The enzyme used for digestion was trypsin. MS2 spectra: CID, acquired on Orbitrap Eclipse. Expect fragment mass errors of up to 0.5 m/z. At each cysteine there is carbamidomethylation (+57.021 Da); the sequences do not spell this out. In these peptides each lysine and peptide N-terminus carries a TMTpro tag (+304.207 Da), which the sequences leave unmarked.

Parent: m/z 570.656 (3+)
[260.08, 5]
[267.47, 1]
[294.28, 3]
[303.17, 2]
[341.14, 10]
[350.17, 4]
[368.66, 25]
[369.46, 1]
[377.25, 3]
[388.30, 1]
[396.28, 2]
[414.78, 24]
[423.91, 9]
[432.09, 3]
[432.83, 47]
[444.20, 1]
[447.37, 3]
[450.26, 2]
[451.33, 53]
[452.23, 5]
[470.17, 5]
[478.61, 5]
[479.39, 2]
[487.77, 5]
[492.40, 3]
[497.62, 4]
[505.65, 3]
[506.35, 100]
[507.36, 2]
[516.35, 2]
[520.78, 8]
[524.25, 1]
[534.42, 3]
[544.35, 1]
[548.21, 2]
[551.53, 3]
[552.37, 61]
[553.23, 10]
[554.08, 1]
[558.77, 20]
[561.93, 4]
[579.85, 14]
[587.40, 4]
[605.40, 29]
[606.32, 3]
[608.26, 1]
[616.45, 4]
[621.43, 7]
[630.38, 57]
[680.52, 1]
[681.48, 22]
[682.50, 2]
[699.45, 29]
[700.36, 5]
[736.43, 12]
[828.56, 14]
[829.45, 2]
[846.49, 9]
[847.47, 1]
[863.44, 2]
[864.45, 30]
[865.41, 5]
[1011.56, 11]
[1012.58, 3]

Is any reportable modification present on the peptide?
No modification to report.

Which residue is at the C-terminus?
Lysine, written K.

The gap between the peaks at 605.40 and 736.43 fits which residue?
The gap comes to 131.03. The residue that fits is methionine (M), residue mass 131.04.

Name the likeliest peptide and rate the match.
AASAMQFFTK - 99%

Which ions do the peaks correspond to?
b5 2+ at 368.66, y4 2+ or b6-H2O 2+ at 423.91, b6 2+ at 432.83, b2 at 447.37, y1 at 451.33, y1 M+1 at 452.23, y5 2+ at 487.77, a3 or b7 2+ at 506.35, b3-H2O at 516.35, y2 at 552.37, b8 2+ or y7-H2O 2+ at 579.85, b4-H2O at 587.40, b4 at 605.40, b4 M+1 at 606.32, b9-H2O 2+ at 621.43, b9 2+ at 630.38, y3-H2O at 681.48, y3 at 699.45, y3 M+1 at 700.36, b5 at 736.43, y4-H2O at 828.56, y4 at 846.49, b6 at 864.45, b6 M+1 at 865.41, b7 at 1011.56, b7 M+1 at 1012.58

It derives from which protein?
GTP cyclohydrolase 1 (GCH1, P30793), residues 98 to 107.